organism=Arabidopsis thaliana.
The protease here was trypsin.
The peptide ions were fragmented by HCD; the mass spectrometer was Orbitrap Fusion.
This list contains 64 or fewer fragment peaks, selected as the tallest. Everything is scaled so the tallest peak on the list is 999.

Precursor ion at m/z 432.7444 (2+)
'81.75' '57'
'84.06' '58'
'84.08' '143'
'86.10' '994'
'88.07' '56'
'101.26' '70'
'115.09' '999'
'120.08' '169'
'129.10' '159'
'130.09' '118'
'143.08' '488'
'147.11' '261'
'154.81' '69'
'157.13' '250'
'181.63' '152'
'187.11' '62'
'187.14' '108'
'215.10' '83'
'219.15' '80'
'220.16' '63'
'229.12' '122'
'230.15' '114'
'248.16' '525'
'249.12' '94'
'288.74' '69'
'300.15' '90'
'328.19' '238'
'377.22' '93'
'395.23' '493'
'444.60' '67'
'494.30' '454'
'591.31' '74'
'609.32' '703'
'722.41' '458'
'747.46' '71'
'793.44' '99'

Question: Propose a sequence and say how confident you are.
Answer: AALDVFTK 99%

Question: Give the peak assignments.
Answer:
mz,ion
147.11,y1
248.16,y2
395.23,y3
494.30,y4
609.32,y5
722.41,y6
793.44,y7
143.08,b2
129.10,y1-H2O
130.09,y1-NH3
230.15,y2-H2O
377.22,y3-H2O
591.31,y5-H2O
115.09,a2
187.11,internal DV-CO
215.10,internal DV
229.12,internal LD
249.12,internal FT
300.15,internal ALD
328.19,internal LDV
84.08,imm. K-NH3
86.10,imm. L/I
120.08,imm. F

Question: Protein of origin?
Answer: D-3-phosphoglycerate dehydrogenase 1, chloroplastic (PGDH1, O49485), residues 312 to 319.

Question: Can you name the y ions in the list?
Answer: y1, y2, y3, y4, y5, y6 and y7.